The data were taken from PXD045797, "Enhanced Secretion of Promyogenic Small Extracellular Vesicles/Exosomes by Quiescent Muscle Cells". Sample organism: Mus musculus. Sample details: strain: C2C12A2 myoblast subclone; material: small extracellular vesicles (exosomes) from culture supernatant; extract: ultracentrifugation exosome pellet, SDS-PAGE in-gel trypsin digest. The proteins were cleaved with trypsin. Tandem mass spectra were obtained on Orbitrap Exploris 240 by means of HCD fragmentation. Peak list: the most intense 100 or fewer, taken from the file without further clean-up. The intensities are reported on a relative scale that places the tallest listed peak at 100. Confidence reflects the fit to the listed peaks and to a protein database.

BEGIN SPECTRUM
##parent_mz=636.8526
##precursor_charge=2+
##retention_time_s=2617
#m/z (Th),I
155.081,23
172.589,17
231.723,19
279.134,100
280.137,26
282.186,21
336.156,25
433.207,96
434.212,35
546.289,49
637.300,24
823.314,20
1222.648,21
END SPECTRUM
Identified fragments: y2 at 279.134, y4 at 433.207, y5 at 546.289, y4 13C at 434.212, y2 13C at 280.137, y3 at 336.156, internal PG at 155.081
ID: GVLTWGLLPGPY (strong)
Modified residues: none
Explained intensity: 74%
Backbone bonds with an ion: 4 of 11
Protein: Protein misato homolog 1 (Msto1, Q2YDW2)
Measured neutral mass: 1271.691 Da
Termini: one end was not made by the enzyme
Residues the ladder does not order: G1-L7, P11-Y12